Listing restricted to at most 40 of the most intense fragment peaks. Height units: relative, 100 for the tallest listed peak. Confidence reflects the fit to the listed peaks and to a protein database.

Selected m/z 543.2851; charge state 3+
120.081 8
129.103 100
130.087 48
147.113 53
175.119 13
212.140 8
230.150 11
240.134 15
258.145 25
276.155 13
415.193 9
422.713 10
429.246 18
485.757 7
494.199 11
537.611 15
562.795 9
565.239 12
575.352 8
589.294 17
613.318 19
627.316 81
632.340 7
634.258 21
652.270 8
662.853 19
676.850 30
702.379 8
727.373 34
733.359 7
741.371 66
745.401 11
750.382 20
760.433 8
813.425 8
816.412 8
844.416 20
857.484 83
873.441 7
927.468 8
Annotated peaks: 129.10 [y1-H2O] | 627.32 [b10 2+] | 741.37 [b12 2+] | 147.11 [y1] | 130.09 [y1-NH3] | 727.37 [y12-H2O 2+] | 676.85 [b11 2+] | 258.15 [y2-H2O] | 662.85 [y11-H2O 2+] | 537.61 [p-NH3 3+] | 276.16 [y2] | 415.19 [b3] | 562.80 [b9 2+] | 816.41 [y7]
Matches:
1. REEIQRPNTEVEK (prob. 0.99)
Modified residues: none; Formula: C67H114N22O25; Monoisotopic mass: 1626.8325 Da; Mass error: +0.6 ppm; Intensity explained: 58%; Backbone bonds with an ion: 6 of 12; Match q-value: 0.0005; From protein: Non-muscle caldesmon-like (lsp1a, A0A671U8L8); Organism: Sparus aurata; Precursor neutral mass: 1626.833 Da

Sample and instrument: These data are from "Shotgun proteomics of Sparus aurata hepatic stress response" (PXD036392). Taxon: Sparus aurata. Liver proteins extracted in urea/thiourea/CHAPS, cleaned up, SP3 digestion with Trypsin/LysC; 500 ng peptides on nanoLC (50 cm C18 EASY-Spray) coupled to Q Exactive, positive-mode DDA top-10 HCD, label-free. Sample conditions: material: liver; trial: overcrowding; time: 54 days. Protein cleavage by trypsin. MS/MS acquired on Q Exactive.